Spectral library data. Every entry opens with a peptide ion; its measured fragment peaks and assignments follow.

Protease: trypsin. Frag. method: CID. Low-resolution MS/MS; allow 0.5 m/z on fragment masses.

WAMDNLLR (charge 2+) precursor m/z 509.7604
501.39,100
761.30,49 (y6)
762.26,31 (y6 iso1)
492.14,26
502.24,23
500.28,19
492.96,19
258.04,15 (b2)
759.39,15
630.19,14 (y5)
254.97,14
490.93,13
631.21,12
453.84,11
794.22,9
580.15,9
489.13,9
446.30,9
583.73,8
497.26,8
805.27,7
230.06,7 (a2)
832.30,6 (y7)
763.29,6
477.75,6
454.53,6
563.98,6
187.10,6
584.68,6
213.13,5
603.30,5
288.19,5 (y2)
486.91,5
484.20,5
215.13,5
445.49,5
503.14,5
451.35,5
494.94,5
262.02,5
833.26,5
600.64,5
887.25,5
241.02,4
159.04,4
760.26,4
388.38,4
462.64,4
475.12,4
401.11,4 (y3)
836.38,4
693.21,4
158.02,4 (y1-NH3)
185.01,4
234.24,4
560.22,4
389.09,4 (b3)
175.06,4 (y1)
686.19,4
515.17,4 (y4)
827.06,4
692.27,4
391.04,4
259.05,4
Estimated probability: 0.99